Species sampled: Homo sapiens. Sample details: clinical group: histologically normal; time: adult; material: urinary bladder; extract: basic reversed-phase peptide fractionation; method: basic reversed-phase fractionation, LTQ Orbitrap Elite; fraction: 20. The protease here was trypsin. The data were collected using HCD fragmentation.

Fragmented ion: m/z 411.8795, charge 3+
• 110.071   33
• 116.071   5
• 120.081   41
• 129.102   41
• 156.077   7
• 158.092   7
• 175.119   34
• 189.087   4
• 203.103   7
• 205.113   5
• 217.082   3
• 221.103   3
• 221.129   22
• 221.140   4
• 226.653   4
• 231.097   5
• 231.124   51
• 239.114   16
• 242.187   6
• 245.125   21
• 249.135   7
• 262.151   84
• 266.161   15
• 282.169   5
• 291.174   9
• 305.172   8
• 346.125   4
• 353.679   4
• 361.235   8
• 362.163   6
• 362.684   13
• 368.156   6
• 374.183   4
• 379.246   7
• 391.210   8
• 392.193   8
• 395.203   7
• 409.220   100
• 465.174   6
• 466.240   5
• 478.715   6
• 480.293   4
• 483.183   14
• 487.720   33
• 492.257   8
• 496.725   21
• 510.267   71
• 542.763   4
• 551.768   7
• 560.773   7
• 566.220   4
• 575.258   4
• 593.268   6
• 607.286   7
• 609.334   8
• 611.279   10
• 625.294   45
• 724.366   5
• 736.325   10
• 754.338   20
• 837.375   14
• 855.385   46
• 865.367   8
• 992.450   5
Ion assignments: 175.12: y1 +R, 262.15: y2 +S, 409.22: y3 +F, 205.11: y3(2+), 510.27: y4 +T, 625.29: y5 +N[+0.9840], 754.34: y6 +E, 855.39: y7 +T, 992.45: y8 +H, 496.73: y8(2+), 560.77: y9(2+) +K, 374.18: y9(3+), 242.19: b2 +LK, 379.25: b3 +H, 480.29: b4 +T, 609.33: b5 +E, 305.17: b5(2+), 724.37: b6 +N[+0.9840], 362.68: b6(2+), 158.09: y1-17, 245.13: y2-17, 391.21: y3-18, 392.19: y3-17, 492.26: y4-18, 607.29: y5-18, 736.33: y6-18, 837.38: y7-18, 487.72: y8-18(2+), 551.77: y9-18(2+), 361.24: b3-18, 353.68: b6-18(2+), 189.09: N[+0.9840]T-28 internal, 203.10: TE-28 internal, 217.08: N[+0.9840]T internal, 221.10: HT-18 internal, 231.10: TE internal, 239.11: HT internal, 266.16: KH internal, 346.13: TEN[+0.9840] internal, 368.16: HTE internal, 483.18: HTEN[+0.9840] internal, 110.07: immonium H, 120.08: immonium F
What it could be:
  LKHTEN[+0.9840]TFSR (99%)
Calculated monoisotopic mass: 1232.6150 Da
Precursor error: +1.4 ppm
Share of listed intensity explained: 78%
Cleavages seen: 9 of 9
Source protein: Caldesmon (CALD1, Q05682)
Location: 503-512
Species: Homo sapiens
Neutral mass: 1232.617 Da